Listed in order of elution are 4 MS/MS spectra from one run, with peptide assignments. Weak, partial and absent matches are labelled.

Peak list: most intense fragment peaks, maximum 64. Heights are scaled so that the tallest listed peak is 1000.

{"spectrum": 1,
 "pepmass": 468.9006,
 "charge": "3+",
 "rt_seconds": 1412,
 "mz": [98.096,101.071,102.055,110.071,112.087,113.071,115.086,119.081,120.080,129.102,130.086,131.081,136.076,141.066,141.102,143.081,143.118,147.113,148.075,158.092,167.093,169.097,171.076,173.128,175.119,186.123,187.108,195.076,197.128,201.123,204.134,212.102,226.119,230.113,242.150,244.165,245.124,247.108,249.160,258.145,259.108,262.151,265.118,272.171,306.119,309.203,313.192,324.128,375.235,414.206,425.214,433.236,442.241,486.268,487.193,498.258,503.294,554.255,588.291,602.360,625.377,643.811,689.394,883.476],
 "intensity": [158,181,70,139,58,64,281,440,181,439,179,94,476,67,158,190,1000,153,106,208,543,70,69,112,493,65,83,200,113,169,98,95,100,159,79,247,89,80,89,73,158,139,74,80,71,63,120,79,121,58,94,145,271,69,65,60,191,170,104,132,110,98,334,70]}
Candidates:
- TQYEH[+57.0215]SVQISR: 75%
Precursor neutral mass: 1403.680 Da
Fragment matches: 175.119 y_1, 136.076 Imm-Y, 689.394 y_6, 442.241 y_7^2+, 158.092 y_1-NH3, 503.294 y_4, 101.071 Imm-Q, 230.113 b_2, 433.236 y_7-H2O^2+, 110.071 Imm-H, 262.151 y_2, 602.360 y_5, 375.235 y_3, 588.291 y_9^2+, 643.811 y_10-NH3^2+, 212.102 b_2-H2O, 245.124 y_2-NH3, 102.055 Imm-E, 883.476 y_7, 486.268 y_4-NH3, 487.193 YEH[+57.0215] internal, 112.087 Imm-R-NH3

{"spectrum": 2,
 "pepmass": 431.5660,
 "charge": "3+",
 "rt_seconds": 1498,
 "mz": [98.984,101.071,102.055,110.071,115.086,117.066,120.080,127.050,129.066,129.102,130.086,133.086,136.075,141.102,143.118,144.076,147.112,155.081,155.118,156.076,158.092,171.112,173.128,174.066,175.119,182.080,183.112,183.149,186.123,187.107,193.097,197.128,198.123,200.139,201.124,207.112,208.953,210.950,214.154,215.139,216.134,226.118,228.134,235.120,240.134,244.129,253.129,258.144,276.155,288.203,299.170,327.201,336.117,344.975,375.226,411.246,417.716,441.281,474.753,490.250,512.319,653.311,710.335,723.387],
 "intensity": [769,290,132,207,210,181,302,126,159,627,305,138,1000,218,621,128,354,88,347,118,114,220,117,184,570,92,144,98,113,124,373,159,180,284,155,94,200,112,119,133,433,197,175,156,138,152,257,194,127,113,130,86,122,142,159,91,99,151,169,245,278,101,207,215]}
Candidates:
- [+57.0215]-KALAAAGYDVEK: 70%
Precursor neutral mass: 1291.676 Da
Fragment matches: 136.075 Imm-Y, 129.102 y_1-H2O, 147.112 y_1, 130.086 y_1-NH3, 120.080 b_2-H2O^2+, 512.319 b_5, 490.250 y_4, 710.335 y_6, 258.144 y_2-H2O, 375.226 y_3, 441.281 b_4, 240.134 b_2-NH3, 102.055 Imm-E, 276.155 y_2, 336.117 GYD internal, 186.123 b_1, 653.311 y_5, 327.201 ALAA internal

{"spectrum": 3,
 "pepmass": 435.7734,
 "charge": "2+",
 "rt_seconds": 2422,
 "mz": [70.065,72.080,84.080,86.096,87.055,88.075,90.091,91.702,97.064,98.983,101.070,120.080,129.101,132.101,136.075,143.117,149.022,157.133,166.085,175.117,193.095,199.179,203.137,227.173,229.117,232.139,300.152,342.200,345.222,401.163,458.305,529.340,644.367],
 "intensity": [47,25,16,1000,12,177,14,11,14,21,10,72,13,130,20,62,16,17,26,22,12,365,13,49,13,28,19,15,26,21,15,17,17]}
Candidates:
- LLDALLGR: 90%
Cleavages seen: 6 of 7
Precursor neutral mass: 869.532 Da
Termini: one end was not made by the enzyme
Fragment matches: 86.096 Imm-L/I, 199.179 a_2, 227.173 b_2, 232.139 y_2, 345.222 y_3, 175.117 y_1, 300.152 LDA internal, 529.340 y_5, 644.367 y_6, 342.200 b_3, 458.305 y_4, 229.117 LD internal

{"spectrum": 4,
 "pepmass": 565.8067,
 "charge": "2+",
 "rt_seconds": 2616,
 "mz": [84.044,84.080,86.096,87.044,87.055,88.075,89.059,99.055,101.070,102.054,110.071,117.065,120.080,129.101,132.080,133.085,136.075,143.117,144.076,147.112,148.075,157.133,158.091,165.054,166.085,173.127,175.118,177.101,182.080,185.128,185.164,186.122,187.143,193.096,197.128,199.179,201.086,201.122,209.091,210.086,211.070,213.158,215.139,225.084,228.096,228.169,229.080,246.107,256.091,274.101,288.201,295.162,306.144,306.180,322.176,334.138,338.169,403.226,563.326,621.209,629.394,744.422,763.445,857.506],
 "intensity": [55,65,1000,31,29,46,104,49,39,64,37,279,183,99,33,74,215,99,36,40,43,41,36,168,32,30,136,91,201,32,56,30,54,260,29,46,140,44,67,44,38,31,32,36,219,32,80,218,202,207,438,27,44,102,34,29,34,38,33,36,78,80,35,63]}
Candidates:
- SE[+57.0215]IDLLDIR: 60%
- [+57.0215]-SELDLLDIR: 15%
Precursor neutral mass: 1129.599 Da
Fragment matches (first sequence): 86.096 Imm-L/I, 288.201 y_2, 246.107 a_2, 274.101 b_2, 256.091 b_2-H2O, 175.118 y_1, 744.422 y_6, 629.394 y_5, 857.506 y_7, 403.226 y_3, 158.091 y_1-NH3

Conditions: Protein digestion was performed with trypsin. Fragmentation was done with HCD.